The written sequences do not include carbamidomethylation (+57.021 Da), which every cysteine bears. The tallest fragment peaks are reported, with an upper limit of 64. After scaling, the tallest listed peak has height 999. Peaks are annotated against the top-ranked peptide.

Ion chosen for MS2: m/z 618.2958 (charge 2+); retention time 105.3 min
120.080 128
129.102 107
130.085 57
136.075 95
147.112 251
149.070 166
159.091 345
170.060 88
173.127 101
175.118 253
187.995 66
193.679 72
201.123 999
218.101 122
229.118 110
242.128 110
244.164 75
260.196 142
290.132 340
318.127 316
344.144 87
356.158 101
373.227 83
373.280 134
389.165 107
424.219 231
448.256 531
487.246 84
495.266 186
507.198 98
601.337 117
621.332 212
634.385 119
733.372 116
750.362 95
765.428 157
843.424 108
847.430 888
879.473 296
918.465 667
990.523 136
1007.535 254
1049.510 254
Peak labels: 175.118 y1 +R, 621.332 y5, 847.430 y7 +PE, 424.219 y7(2+), 918.465 y8 +A, 1049.510 y9 +M, 318.127 b2 +WM, 389.165 b3 +A, 290.132 a2, 120.080 immonium F, 159.091 immonium W
Interpretation: WMAPEALFDR (0.99)
Mods: none
Molecular formula: C57H82N14O15S
Theoretical neutral mass: 1234.5805 Da
Precursor error: -2.8 ppm
Bond coverage: 5 of 9
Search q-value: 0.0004
Neutral mass: 1234.577 Da

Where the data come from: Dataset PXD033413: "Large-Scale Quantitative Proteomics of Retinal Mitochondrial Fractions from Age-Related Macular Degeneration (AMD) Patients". The sample originates from Homo sapiens. Conditions of this sample: material: retinal pigment epithelium, organelle-enriched fraction; clinical group: no AMD (Minnesota Grading System stage 1). The peptides come from proteins digested with trypsin. The instrument was Orbitrap Fusion Lumos.